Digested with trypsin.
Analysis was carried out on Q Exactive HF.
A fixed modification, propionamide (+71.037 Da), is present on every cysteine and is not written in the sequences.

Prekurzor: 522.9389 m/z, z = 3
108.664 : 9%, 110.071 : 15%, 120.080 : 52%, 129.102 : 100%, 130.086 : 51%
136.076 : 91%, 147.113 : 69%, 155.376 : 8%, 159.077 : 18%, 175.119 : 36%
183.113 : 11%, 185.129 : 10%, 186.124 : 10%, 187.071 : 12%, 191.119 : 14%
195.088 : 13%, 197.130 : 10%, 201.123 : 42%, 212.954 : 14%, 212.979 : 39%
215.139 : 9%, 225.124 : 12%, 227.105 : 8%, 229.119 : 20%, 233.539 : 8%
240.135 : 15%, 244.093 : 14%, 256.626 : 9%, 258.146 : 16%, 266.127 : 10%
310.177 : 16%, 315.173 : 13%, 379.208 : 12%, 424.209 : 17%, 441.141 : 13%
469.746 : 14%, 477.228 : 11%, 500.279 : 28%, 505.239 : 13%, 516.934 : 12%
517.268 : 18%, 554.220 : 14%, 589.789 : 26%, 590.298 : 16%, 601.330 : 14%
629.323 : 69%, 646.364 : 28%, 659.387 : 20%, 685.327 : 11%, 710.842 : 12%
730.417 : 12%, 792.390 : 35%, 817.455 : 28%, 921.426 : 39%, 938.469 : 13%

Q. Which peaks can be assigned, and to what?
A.
mz,ion
147.113,y1+ +K
646.364,y5+
938.469,y7+ +YE
469.746,y7++
186.124,b3++ +TRI
500.279,b4+ +Q[Deamidated]
629.323,b5+ +E
792.390,b6+ +Y
921.426,b7+ +E
589.789,b9++ +KE
710.842,b11++ +LE
129.102,y1-H2O+
130.086,y1-NH3+
258.146,y2-H2O+
315.173,y5-NH3++
379.208,y6-H2O++
601.330,a5+
516.934,precursor-H2O+++
517.268,precursor-NH3+++
136.076,imm. Y

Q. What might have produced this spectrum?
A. TRIQ[Deamidated]EYEKELEK
Confidence: fairly confident

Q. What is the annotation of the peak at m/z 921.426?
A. m/z 921.426, ion b7+, the first 7 residues (TRIQEYE), charge 1+.

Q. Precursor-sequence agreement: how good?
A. Using the theoretical m/z of 522.9385, one obtains an error of +0.7 ppm.

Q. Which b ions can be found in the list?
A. b3, b4, b5, b6, b7, b9 and b11.